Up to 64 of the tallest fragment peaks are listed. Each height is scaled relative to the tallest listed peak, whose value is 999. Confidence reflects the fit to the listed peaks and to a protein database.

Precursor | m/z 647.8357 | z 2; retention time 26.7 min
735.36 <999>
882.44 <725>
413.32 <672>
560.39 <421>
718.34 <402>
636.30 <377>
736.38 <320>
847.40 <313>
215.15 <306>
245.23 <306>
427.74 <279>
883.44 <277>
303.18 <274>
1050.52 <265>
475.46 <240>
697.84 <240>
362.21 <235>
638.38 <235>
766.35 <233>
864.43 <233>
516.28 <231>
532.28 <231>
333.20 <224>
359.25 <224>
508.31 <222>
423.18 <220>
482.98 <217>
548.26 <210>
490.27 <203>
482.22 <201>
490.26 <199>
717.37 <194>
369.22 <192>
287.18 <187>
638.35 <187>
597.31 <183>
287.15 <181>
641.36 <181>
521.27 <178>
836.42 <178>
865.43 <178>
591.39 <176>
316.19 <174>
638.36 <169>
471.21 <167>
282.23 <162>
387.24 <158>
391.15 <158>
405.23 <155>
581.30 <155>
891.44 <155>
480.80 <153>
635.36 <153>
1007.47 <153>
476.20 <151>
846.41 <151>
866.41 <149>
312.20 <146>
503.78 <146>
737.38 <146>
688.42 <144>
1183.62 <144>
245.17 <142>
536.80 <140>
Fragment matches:
b2	215.15
y2	245.23
y3	316.19
y4	413.32
b5-H2O	532.28
y5	560.39
b7-H2O	717.37
b7-NH3	718.34
b7	735.36
b7 iso1	736.38
y8	846.41
b8-H2O	864.43
b8	882.44
b8 iso1	883.44
b10	1050.52
Proposed peptide: VDSFTNAFPAIL - 0.99
PTMs: none; Error: -2.8 ppm; Bond coverage: 6 of 11; From protein: V-type proton ATPase subunit F (VMA7, P39111); Position in protein: 81-92; Measured neutral mass: 1293.657 Da; Specificity: one end was not made by the enzyme; Order not fixed by the main ion series: V1-D2, S3-F4, T5-A7

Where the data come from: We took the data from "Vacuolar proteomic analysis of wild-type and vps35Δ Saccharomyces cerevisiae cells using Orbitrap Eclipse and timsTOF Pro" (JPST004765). The biological material was derived from Saccharomyces cerevisiae. Sample conditions: strain: BY4741; material: isolated vacuoles; genotype: vps35 deletion; time: stationary phase. Proteins were subjected to digestion with trypsin. The fragment scans are low resolution (about ±0.5 m/z).